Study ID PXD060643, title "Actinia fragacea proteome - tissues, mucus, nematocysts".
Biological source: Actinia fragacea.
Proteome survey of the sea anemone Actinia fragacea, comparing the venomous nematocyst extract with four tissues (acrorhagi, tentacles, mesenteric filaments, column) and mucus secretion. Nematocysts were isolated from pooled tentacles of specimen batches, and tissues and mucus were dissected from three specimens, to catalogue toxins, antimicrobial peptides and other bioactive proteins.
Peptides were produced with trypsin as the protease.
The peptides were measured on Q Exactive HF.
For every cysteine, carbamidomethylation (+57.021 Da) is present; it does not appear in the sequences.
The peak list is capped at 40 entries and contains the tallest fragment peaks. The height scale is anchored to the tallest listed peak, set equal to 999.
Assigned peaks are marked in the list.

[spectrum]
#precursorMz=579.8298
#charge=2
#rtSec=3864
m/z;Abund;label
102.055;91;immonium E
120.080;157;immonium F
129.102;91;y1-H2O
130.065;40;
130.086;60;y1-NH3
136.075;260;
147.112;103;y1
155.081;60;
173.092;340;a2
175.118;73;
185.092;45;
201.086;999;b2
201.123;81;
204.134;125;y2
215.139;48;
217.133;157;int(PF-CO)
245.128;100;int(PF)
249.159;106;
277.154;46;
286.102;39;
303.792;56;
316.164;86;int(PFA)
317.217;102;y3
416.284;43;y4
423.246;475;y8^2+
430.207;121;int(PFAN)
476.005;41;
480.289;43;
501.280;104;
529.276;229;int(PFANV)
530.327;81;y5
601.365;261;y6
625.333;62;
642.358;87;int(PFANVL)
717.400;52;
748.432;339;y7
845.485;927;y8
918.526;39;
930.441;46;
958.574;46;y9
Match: AEIPFANVLGK 0.99
PTMs: none
Calculated mass: 1157.6445 Da
Explained intensity: 80%
Cleavages seen: 9 of 10
Source protein: Apoptosis-inducing factor 3-like isoform X1 (LOC116307225, A0A6P8J092)
Position in protein: 364-374
Neutral mass: 1157.645 Da